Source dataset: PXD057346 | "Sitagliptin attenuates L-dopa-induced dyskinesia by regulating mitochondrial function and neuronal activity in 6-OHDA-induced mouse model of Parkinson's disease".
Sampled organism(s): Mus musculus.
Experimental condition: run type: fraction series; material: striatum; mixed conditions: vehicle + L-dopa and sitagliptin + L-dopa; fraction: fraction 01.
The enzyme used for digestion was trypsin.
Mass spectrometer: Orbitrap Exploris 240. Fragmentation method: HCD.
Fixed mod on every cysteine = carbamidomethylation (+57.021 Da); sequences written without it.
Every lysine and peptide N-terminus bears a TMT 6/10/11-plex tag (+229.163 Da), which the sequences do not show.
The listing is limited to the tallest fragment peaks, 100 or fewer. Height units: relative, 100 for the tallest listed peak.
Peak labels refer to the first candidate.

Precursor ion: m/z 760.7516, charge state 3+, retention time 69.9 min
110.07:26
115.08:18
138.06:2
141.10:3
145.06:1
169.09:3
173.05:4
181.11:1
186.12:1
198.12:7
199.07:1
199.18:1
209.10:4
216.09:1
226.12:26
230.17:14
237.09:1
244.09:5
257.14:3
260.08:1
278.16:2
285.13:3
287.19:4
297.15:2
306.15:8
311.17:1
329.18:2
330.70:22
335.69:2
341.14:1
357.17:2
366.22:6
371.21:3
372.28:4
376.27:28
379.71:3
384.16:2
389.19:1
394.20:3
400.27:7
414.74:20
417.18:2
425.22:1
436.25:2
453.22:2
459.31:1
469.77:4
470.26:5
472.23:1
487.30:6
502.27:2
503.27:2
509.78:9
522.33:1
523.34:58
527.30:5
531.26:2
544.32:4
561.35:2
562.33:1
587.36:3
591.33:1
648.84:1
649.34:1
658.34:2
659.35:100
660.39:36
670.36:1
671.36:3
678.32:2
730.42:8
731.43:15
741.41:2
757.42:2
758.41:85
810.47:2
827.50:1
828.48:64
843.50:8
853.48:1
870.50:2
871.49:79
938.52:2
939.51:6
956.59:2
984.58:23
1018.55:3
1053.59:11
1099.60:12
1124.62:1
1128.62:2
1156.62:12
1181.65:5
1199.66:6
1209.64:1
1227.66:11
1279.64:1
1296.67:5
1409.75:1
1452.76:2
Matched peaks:
y1 +K 376.27
y2 +F 523.34
y3 +H 660.39
y3++ 330.70
y4 +A 731.43
y4++ 366.22
y5 +P 828.48
y5++ 414.74
y7 +PQ 1053.59
y7++ 527.30
y8 +A 1124.62
y9 +G 1181.65
y9++ 591.33
y10 +N[+0.9840] 1296.67
y10++ 648.84
y11 +I 1409.75
b1 +G 287.19
b2 +L 400.27
b3 +S 487.30
b4 +G 544.32
b5 +D 659.35
b6 +V 758.41
b7 +L 871.49
b8 +I 984.58
b9 +N[+0.9840] 1099.60
b10 +G 1156.62
b11 +A 1227.66
b13 +PQ 1452.76
y6-NH3 939.51
y6-NH3++ 470.26
y10-NH3 1279.64
b7-H2O 853.48
b11-H2O 1209.64
a2 372.28
a3 459.31
a6 730.42
a7 843.50
a10 1128.62
a11 1199.66
AP-CO internal 141.10
SG internal 145.06
AP internal 169.09
GD internal 173.05
AH-CO internal 181.11
PQ-CO internal 198.12
AH internal 209.10
PQ internal 226.12
N[+0.9840]GA internal 244.09
HF-CO internal 257.14
SGD internal 260.08
HF internal 285.13
APQ internal 297.15
PAH internal 306.15
N[+0.9840]GAP internal 341.14
IN[+0.9840]GA internal 357.17
APQP internal 394.20
PAHF internal 453.22
PQPAH internal 531.26
PQPAHF internal 678.32
imm. H 110.07
whole tag 230.17
y10++ isotope 649.34
Candidate: GLSGDVLIN[+0.9840]GAPQPAHFK
Certainty: very strong
Formula: C98[13C]8H168N24[15N]2O29 | Calculated mass: 2279.2680 Da | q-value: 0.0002 | Protein: Broad substrate specificity ATP-binding cassette transporter ABCG2 (Abcg2, Q7TMS5) | Neutral mass: 2279.233 Da | Residues whose order the peaks leave open: P12-Q13